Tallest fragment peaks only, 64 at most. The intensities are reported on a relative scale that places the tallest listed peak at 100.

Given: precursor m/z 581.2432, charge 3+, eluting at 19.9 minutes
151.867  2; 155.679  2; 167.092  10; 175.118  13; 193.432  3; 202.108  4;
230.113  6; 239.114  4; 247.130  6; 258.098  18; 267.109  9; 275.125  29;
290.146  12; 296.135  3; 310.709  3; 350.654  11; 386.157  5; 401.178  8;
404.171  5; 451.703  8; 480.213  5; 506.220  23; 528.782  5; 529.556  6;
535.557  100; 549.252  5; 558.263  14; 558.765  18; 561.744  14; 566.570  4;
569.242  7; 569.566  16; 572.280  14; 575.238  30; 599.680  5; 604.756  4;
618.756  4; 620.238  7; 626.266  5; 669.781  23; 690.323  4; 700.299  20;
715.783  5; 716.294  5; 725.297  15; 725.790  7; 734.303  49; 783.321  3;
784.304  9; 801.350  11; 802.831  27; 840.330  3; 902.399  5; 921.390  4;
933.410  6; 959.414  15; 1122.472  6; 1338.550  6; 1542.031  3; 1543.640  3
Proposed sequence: HHESEYGTTH(+57.02)SEDR, probability 0.90
PTMs: carbamidomethylation on H10
Calculated mass: 1740.7088 Da
Share of listed intensity explained: 73%
Backbone bonds with an ion: 12 of 13
Order not shown by the fragments: S11-E12
Ion assignments:
y1: 175.118
int(HE-CO): 239.114
a2: 247.130
int(HE): 267.109
b2: 275.125
y2: 290.146
int(TH(+57.02)): 296.135
y5^2: 350.654
b3-H2O: 386.157
y6^2: 401.178
b3: 404.171
y7^2: 451.703
y8^2: 480.213
y4: 506.220
y13^3: 535.557
y9^2: 561.744
prec-H2O^3: 575.238
b10^2: 618.756
b5: 620.238
y10^2: 626.266
y11^2: 669.781
y5: 700.299
y12-H2O^2: 725.297
y12-NH3^2: 725.790
y12^2: 734.303
b13^2: 784.304
y6: 801.350
y13^2: 802.831
b7: 840.330
y7: 902.399
y8: 959.414
y9: 1122.472
y11: 1338.550

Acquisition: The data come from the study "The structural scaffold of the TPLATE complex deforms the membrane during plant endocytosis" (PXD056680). Sampled organism(s): Arabidopsis thaliana. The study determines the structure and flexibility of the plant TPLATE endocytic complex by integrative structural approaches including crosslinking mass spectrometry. The digesting enzyme was trypsin.